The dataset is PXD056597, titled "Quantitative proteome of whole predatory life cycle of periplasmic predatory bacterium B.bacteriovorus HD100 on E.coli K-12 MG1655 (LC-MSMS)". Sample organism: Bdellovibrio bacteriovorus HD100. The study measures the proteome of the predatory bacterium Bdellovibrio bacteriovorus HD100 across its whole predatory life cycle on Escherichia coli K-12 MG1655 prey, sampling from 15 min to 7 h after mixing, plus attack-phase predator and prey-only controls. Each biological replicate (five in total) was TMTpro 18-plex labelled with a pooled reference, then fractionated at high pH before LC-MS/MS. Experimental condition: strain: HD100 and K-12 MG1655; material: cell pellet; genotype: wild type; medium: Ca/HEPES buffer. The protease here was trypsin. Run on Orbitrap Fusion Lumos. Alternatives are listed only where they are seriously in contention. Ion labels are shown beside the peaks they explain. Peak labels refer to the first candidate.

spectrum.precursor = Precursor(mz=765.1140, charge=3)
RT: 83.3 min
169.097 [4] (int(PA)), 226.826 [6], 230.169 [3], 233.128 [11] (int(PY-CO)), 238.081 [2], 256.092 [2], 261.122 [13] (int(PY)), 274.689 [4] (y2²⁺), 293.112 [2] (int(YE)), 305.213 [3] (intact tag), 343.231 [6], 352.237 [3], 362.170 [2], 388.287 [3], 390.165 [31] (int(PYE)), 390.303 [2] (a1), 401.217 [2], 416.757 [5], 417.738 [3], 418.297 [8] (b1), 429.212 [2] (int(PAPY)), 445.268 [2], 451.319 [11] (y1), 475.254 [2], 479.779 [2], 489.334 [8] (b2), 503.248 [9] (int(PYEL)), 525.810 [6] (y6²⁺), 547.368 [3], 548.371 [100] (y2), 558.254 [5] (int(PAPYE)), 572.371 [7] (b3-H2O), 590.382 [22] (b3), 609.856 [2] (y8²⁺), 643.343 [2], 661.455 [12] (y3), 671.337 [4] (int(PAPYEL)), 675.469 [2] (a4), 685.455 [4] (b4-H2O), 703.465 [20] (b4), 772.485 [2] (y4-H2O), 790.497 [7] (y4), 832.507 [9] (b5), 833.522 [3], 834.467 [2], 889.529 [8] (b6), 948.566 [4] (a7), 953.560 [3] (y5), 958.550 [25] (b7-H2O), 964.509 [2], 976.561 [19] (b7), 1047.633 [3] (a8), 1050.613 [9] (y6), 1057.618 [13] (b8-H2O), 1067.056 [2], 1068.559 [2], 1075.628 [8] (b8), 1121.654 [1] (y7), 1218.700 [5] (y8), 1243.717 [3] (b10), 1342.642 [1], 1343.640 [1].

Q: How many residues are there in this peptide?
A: It has 16 residues.

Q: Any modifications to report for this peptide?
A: Yes, the peptide bears a TMTpro tag on the N-terminus and a TMTpro tag on K16.

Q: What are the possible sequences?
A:
  (+304.21)-LATIEGSVPAPYELPK(+304.21) | 99%

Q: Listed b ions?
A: b1, b2, b3, b4, b5, b6, b7, b8 and b10.

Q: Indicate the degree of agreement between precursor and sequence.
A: Expected m/z 765.1148; deviation -1.1 ppm.

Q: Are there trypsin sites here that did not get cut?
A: None.

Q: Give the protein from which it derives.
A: Putative oligopeptide transport system ATP-binding protein (appD, Q6ML33), residues 270 to 285.